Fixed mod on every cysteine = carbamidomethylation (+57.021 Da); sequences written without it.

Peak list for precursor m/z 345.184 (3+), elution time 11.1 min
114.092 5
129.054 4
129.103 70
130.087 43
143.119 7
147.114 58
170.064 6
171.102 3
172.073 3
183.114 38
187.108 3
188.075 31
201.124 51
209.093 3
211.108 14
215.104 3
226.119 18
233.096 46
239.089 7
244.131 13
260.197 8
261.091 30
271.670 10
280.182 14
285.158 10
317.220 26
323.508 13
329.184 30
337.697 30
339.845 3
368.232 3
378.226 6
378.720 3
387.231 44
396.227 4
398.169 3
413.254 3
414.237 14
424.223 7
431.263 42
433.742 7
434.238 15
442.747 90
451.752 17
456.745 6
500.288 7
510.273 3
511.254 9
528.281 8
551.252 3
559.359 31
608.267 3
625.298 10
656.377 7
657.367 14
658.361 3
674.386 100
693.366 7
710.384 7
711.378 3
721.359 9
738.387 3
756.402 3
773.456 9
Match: MEVDKNGLK
Certainty: high, 99%
Other possibilities: n/a
Mods: none
Monoisotopic mass: 1032.5274 Da
Protein: Receptor tyrosine-protein kinase erbB-3 (ERBB3, P21860)
Protein positions: 310-318
Order not shown by the fragments: none
Assigned peaks:
114.092 5 unknown
129.054 4 unknown
129.103 70 y1-18
130.087 43 y1-17
143.119 7 unknown
147.114 58 y1
170.064 6 unknown
171.102 3 unknown
172.073 3 internal NG
183.114 38 unknown
187.108 3 internal VD-28
188.075 31 unknown
201.124 51 unknown
209.093 3 unknown
211.108 14 unknown
215.104 3 internal VD
226.119 18 unknown
233.096 46 a2
239.089 7 unknown
244.131 13 internal DK
260.197 8 y2
261.091 30 b2
271.670 10 y5-17^2+
280.182 14 y5^2+
285.158 10 internal NGL
317.220 26 y3
323.508 13 unknown
329.184 30 y6-17^2+
337.697 30 y6^2+
339.845 3 unknown
368.232 3 unknown
378.226 6 y7-18^2+
378.720 3 y7-17^2+
387.231 44 y7^2+
396.227 4 unknown
398.169 3 unknown
413.254 3 y4-18
414.237 14 y4-17
424.223 7 unknown
431.263 42 y4
433.742 7 unknown
434.238 15 unknown
442.747 90 y8-18^2+
451.752 17 y8^2+
456.745 6 unknown
500.288 7 unknown
510.273 3 unknown
511.254 9 unknown
528.281 8 unknown
551.252 3 unknown
559.359 31 y5
608.267 3 unknown
625.298 10 unknown
656.377 7 y6-18
657.367 14 unknown
658.361 3 unknown
674.386 100 y6
693.366 7 unknown
710.384 7 unknown
711.378 3 unknown
721.359 9 unknown
738.387 3 unknown
756.402 3 unknown
773.456 9 y7

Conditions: Species: Homo sapiens. Enzymatic digestion was performed using trypsin. Fragmentation mode: HCD.